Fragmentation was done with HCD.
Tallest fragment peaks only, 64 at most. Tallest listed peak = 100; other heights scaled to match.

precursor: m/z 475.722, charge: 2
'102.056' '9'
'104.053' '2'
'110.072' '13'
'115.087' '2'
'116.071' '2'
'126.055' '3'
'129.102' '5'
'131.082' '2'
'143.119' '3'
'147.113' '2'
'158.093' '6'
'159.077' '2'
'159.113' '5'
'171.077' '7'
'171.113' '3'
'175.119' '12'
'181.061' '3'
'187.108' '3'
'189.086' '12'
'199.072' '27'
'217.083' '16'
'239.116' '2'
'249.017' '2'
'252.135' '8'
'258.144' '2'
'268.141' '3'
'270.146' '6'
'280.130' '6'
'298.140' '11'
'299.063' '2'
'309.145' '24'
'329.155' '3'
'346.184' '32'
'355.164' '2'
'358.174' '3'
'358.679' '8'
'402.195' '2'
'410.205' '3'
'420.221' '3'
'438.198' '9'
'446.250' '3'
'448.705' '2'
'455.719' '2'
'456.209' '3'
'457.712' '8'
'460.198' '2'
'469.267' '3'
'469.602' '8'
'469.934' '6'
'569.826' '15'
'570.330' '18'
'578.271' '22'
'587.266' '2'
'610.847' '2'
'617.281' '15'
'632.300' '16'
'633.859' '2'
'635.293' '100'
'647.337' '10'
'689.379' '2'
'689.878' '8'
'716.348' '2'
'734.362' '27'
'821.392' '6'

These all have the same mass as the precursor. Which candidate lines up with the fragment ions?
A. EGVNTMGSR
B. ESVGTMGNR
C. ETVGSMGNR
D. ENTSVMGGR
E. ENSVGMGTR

ESVGTMGNR (B). Totals of matched b and y ions: 2 for A, 8 for B, 4 for C, 2 for D and 2 for E.

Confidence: confident, 99%
Peak assignments:
175.119  y1
346.184  y3
239.116  y4^2
578.271  y5
635.293  y6
734.362  y7
821.392  y8
217.083  b2
158.093  y1-NH3
329.155  y3-NH3
460.198  y4-NH3
617.281  y6-H2O
309.145  y6-H2O^2
716.348  y7-H2O
358.679  y7-H2O^2
402.195  y8-H2O^2
199.072  b2-H2O
298.140  b3-H2O
355.164  b4-H2O
456.209  b5-H2O
102.056  a1
189.086  a2
131.082  int. GT-CO
159.077  int. GT
159.113  int. SV-CO
187.108  int. SV
258.144  int. VGT
104.053  imm(M)